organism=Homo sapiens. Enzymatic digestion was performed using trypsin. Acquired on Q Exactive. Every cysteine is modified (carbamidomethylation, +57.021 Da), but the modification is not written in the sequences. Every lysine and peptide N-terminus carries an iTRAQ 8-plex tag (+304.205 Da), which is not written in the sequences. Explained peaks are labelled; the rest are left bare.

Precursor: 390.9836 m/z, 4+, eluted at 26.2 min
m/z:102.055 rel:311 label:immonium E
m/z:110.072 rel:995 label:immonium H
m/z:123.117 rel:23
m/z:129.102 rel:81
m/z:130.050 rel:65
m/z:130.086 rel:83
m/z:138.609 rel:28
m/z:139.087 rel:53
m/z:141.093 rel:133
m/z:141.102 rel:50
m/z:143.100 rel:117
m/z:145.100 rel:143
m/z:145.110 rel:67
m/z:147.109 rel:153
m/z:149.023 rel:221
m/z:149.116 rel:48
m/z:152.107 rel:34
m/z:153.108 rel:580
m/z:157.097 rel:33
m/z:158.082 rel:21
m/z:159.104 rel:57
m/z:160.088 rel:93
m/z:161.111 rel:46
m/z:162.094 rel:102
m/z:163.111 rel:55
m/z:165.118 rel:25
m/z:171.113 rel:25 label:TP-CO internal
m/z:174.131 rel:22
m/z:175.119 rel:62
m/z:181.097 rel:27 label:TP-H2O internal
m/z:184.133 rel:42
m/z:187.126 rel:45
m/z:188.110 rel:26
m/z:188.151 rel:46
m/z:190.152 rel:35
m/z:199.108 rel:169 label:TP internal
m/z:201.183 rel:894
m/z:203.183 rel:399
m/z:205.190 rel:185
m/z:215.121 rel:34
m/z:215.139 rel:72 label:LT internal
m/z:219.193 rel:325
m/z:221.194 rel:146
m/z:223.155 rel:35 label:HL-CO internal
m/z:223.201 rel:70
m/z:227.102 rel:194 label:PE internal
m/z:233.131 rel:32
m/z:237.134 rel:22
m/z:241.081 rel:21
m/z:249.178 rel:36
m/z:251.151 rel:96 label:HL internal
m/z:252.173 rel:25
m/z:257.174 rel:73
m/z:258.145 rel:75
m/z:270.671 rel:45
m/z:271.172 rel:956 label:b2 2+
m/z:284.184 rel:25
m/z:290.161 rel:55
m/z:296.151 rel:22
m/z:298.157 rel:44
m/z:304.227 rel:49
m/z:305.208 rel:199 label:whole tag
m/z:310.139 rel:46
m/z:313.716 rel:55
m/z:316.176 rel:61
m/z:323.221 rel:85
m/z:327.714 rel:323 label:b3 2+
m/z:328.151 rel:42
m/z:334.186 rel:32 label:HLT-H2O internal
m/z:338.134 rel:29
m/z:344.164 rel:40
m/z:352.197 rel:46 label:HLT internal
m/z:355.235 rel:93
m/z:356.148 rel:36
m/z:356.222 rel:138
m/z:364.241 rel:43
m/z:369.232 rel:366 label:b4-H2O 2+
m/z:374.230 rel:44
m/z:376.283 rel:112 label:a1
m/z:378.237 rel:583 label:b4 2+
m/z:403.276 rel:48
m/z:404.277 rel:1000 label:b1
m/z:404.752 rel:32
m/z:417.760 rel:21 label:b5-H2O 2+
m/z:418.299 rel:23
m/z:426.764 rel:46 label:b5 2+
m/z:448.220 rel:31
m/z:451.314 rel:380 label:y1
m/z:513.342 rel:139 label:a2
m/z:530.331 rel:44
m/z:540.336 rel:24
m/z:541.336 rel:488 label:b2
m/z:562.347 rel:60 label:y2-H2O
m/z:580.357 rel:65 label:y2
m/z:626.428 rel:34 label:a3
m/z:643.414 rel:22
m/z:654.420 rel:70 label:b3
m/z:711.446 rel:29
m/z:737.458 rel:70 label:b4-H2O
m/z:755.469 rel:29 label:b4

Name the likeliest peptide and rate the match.
VHLTPEEK, 0.99